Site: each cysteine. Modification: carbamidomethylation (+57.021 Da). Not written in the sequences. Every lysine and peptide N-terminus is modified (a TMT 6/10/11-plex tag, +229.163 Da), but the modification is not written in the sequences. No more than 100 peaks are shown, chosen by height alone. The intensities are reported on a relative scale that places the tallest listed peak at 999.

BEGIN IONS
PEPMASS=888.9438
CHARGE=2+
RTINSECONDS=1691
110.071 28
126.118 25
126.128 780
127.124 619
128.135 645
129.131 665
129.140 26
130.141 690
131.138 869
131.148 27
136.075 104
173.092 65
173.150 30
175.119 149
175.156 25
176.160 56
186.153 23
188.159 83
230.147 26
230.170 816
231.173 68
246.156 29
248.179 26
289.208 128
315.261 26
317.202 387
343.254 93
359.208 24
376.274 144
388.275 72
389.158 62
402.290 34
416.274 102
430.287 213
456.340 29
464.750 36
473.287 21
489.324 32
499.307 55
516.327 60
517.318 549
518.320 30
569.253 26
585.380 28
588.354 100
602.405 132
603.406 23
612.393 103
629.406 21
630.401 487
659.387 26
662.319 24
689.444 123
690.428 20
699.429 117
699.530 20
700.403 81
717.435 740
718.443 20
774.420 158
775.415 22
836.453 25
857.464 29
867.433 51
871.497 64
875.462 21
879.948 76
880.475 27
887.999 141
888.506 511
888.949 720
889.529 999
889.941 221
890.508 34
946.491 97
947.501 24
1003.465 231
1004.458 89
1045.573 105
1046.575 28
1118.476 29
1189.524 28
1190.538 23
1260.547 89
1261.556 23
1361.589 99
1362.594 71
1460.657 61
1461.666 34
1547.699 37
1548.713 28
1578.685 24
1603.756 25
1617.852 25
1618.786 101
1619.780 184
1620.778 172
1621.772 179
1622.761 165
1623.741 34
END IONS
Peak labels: [(126.118, "tag reporter"), (126.128, "tag reporter"), (127.124, "tag reporter"), (128.135, "tag reporter"), (129.131, "tag reporter"), (129.140, "tag reporter"), (130.141, "tag reporter"), (131.138, "tag reporter"), (131.148, "tag reporter"), (136.075, "immonium Y"), (175.119, "y1"), (230.170, "intact tag"), (231.173, "intact tag M+1"), (246.156, "y2"), (289.208, "a1"), (317.202, "b1"), (388.275, "a2"), (389.158, "y3-NH3"), (416.274, "b2"), (489.324, "a3"), (499.307, "b3-H2O"), (517.318, "b3"), (518.320, "b3 M+1"), (569.253, "y4"), (588.354, "b4"), (659.387, "b5"), (774.420, "b6"), (857.464, "b7-H2O"), (875.462, "b7"), (879.948, "precursor-H2O++"), (946.491, "b8"), (947.501, "b8 M+1"), (1003.465, "y8"), (1045.573, "b9"), (1046.575, "b9 M+1"), (1118.476, "y9"), (1189.524, "y10"), (1260.547, "y11"), (1261.556, "y11 M+1"), (1361.589, "y12"), (1362.594, "y12 M+1"), (1460.657, "y13"), (1461.666, "y13 M+1")]
Suggested sequence: SVTAADTAVYYCAR - secure, 99%
Molecular formula: C74[13C]4H122N19[15N]O25S
Explained intensity: 55%
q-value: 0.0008
Measured neutral mass: 1775.873 Da
Peptide ends: one end was not made by the enzyme
Residues the ladder does not order: Y11-C12

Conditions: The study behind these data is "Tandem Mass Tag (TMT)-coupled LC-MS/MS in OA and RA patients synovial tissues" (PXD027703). Sample origin: Homo sapiens. Experimental condition: run type: fraction series; material: synovial tissue; mixed groups: rheumatoid arthritis pools and osteoarthritis pools; extract: high pH reversed-phase peptide fraction. Protein cleavage by trypsin. Acquisition: HCD on Q Exactive.